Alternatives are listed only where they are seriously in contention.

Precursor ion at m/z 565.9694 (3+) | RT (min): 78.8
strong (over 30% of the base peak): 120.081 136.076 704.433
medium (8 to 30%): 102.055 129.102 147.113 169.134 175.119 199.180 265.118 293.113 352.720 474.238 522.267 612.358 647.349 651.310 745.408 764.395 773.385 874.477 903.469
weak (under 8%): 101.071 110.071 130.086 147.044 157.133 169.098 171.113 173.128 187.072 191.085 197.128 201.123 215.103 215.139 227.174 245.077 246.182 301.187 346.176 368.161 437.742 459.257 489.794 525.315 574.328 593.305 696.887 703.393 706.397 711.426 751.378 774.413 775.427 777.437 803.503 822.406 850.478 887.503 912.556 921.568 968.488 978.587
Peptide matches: {"VHASQEVAPALAEAFR": "good"}
Elemental formula: C75H118N22O23; Precursor error: +7.3 ppm; Explained intensity: 20%; From protein: D-alanine--D-alanine ligase (ddlA, Q1MFI3); Position in protein: 194-209; Species: Rhizobium johnstonii; Precursor neutral mass: 1694.886 Da; Residues whose order the peaks leave open: V1-V7, E13-F15
Explained peaks:
- imm Q, 101.071
- imm E, 102.055
- imm H, 110.071
- imm F, 120.081
- y1, 175.119
- y8 2+, 437.742
- y4, 522.267
- y5, 593.305
- y6, 706.397
- b7, 751.378
- y7, 777.437
- b8, 822.406
- y8, 874.477
Probable second peptide in the scan: IM[Oxidation]NVIGEPVDEAGPLVTAHKR, 4+, precursor 566.30. Ions: b4 474.238, y5 612.358, y6 711.426, b7 773.385, y8 921.568, y9 978.587

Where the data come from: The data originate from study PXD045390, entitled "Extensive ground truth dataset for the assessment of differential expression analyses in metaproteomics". enzyme=trypsin. These are HCD spectra acquired on Orbitrap Exploris 480.